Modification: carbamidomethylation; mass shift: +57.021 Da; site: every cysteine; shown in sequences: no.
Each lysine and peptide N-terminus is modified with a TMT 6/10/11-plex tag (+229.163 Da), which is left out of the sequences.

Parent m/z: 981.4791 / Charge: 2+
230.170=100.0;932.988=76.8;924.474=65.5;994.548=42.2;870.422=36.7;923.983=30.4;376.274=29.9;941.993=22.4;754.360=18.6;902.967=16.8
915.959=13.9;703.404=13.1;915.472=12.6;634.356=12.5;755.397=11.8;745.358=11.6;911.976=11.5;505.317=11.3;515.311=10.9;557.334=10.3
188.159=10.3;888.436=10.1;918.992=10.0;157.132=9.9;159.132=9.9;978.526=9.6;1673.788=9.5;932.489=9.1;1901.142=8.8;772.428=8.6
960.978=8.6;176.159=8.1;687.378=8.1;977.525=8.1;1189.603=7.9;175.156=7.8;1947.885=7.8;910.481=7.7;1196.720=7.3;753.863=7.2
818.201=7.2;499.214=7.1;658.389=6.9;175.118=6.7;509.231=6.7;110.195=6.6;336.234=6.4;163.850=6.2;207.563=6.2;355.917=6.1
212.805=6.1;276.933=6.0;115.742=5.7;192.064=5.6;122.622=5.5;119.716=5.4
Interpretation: GNRES(+79.97)DGFREEK
Assignment confidence: 0.99
Modified residues: phosphorylation on S5
Monoisotopic mass: 1960.9410 Da
Precursor error: +1.4 ppm
Intensity explained: 34%
Bond coverage: 5 of 11
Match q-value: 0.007
Measured neutral mass: 1960.944 Da
Fragment assignments:
230.170: tag ion
376.274: y1
505.317: y2
557.334: b3
634.356: y3
755.397: b5-H3PO4
870.422: b6-H3PO4
932.489: precursor-H3PO4++
977.525: y6-NH3
978.526: y6-NH3 isotope
994.548: y6

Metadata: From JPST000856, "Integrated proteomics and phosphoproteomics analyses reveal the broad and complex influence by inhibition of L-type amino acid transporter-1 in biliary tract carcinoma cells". Derived from Homo sapiens. Recorded for this sample: strain: KKU-213; material: biliary tract cancer cells; extract: IMAC phosphopeptide enrichment. Digestion of the proteins employed trypsin. The instrument in this experiment was Q Exactive.